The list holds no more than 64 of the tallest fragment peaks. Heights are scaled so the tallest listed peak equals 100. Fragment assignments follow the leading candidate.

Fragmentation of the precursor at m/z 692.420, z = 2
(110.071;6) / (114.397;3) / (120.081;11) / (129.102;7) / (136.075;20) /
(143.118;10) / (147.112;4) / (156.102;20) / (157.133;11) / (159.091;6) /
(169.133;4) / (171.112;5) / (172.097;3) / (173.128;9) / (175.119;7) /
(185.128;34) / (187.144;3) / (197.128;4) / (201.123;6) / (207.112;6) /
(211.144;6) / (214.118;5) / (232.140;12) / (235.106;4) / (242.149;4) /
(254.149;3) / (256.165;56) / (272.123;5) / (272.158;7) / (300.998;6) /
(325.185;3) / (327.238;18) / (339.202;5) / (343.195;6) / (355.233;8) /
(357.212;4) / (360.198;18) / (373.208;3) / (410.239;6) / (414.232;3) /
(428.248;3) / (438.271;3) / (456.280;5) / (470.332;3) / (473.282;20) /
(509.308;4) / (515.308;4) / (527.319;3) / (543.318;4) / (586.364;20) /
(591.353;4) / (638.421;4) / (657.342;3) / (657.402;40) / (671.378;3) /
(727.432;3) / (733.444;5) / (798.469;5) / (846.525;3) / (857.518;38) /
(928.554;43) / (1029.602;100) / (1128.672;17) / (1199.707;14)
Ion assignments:
y1: 175.12
y2: 232.14
y3: 360.20
y4: 473.28
y5: 586.36
y6: 657.40
y7: 857.52
y8: 928.55
y9: 1029.60
y9^2: 515.31
y10: 1128.67
y11: 1199.71
b2: 185.13
b3: 256.17
b4: 355.23
b5: 456.28
b6: 527.32
b7: 727.43
b8: 798.47
y11-H2O^2: 591.35
b5-H2O: 438.27
b6-H2O: 509.31
a2: 157.13
a4: 327.24
int. AV-CO: 143.12
int. AV: 171.11
int. VT-CO: 173.13
int. VT: 201.12
int. LQ: 242.15
int. AK(+72.02): 272.16
int. AK(+72.02)A: 343.20
int. TAK(+72.02): 373.21
Top hit: LAAVTAK(+72.02)ALLQGR
How sure: 90%
Mods: lactylation on K7
Molecular formula: C61H110N18O18
Share of listed intensity explained: 75%
Backbone bonds with an ion: 11 of 12
Source protein: Large ribosomal subunit protein uL13 (LOC113203942, A0A6J1S646)
Position in protein: 21-33
Precursor neutral mass: 1382.825 Da

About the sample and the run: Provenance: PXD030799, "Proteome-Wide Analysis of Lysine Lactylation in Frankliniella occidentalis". Sampled organism(s): Frankliniella sp. BIOUG14947-G11. Conditions of this sample: material: whole insect; extract: anti-lactyllysine immunoaffinity enrichment. For digestion, trypsin was used. The spectra come from Q Exactive HF, and fragmentation was by HCD.